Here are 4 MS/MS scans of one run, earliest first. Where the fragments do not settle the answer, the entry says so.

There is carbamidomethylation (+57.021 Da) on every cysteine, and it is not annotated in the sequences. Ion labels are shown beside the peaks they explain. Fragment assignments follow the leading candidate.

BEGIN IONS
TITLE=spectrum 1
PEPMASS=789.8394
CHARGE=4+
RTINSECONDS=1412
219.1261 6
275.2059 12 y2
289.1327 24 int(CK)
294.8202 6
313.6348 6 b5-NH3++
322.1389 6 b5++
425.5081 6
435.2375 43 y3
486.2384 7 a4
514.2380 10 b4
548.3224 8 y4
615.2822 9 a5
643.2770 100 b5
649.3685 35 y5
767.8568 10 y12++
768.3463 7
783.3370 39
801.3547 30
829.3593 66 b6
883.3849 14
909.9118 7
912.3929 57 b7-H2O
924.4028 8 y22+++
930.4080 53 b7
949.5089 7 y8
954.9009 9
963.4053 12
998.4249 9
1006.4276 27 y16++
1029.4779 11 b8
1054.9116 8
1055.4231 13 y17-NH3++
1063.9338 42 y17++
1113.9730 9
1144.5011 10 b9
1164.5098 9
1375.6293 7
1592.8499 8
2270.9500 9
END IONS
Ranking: {"RNNEEWTVDSCTECHCQNSVTICKK at M+1": 0.90}
Monoisotopic mass: 3154.3325 Da
Intensity explained: 74%
From protein: Thrombospondin-1 (THBS1, P07996)

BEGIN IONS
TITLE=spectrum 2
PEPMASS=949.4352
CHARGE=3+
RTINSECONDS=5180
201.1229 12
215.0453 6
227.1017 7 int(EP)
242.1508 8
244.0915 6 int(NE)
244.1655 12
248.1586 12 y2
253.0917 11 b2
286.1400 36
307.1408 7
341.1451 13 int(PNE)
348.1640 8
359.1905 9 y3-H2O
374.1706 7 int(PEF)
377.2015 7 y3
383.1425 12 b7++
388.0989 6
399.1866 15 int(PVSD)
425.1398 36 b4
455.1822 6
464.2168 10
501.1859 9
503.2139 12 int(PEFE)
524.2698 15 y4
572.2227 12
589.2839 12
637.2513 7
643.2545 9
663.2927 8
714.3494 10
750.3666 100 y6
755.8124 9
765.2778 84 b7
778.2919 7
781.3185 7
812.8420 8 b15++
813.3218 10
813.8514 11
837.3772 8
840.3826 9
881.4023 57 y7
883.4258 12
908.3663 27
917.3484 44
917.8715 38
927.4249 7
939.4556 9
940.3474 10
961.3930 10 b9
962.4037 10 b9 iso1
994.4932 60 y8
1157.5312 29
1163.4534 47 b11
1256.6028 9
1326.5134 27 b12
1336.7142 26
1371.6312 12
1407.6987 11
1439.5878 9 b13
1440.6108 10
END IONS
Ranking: {"HDGDPNEPVSDYINANIIMPEFETK at M+1": 0.75, "HDGDPNEPVSDYINAN[+0.9840]IIMPEFETK": 0.10}
From protein: Tyrosine-protein phosphatase non-receptor type 11 (PTPN11, Q06124)

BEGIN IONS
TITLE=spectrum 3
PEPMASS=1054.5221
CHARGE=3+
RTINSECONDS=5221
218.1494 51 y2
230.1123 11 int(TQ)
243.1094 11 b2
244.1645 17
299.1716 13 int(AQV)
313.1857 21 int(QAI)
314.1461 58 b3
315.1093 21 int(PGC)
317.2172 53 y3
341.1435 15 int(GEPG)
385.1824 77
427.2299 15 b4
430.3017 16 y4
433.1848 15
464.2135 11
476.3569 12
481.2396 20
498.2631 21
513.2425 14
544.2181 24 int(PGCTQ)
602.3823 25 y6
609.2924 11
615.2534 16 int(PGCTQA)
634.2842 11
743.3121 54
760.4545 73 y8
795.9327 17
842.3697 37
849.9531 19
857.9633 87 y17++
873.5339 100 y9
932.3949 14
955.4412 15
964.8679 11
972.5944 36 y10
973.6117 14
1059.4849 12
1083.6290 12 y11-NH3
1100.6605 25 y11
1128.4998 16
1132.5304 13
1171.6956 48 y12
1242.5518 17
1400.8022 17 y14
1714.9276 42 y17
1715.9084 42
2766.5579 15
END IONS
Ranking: {"NQAIQM[+15.9949]ACQSLGEPGCTQAQVLSAATIVAK": 0.90}
Monoisotopic mass: 3160.5315 Da
Intensity explained: 61%
From protein: Talin-1 (TLN1, Q9Y490)

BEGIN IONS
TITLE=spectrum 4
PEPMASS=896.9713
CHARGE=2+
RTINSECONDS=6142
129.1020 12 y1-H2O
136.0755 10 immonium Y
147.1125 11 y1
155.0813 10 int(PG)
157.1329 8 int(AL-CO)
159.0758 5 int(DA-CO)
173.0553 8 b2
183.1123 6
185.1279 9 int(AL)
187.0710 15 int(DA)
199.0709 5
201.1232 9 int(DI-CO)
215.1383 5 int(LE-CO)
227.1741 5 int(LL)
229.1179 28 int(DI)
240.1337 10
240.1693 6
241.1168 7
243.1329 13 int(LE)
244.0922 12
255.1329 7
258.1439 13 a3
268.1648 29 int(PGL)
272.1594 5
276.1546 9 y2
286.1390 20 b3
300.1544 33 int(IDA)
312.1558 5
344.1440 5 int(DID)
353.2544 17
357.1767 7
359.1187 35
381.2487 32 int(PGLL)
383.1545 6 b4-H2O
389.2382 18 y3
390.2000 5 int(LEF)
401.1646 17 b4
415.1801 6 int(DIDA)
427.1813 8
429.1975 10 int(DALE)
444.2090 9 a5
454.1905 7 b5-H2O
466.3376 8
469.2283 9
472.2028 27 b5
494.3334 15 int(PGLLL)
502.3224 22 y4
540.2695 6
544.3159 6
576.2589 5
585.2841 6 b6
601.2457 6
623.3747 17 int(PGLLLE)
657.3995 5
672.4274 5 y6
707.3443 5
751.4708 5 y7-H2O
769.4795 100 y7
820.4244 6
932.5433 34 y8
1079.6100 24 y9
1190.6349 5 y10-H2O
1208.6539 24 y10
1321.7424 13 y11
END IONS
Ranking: {"GDIDALEFYPGLLLEK": 0.99}
Monoisotopic mass: 1791.9295 Da
Intensity explained: 78%
From protein: Prostaglandin G/H synthase 1 (PTGS1, P23219)

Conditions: The sample was prepared from Homo sapiens. Experimental condition: clinical group: rheumatoid arthritis; material: CD19+ B cells; method: LC-MS/MS Q Exactive. Spectra were acquired by HCD fragmentation.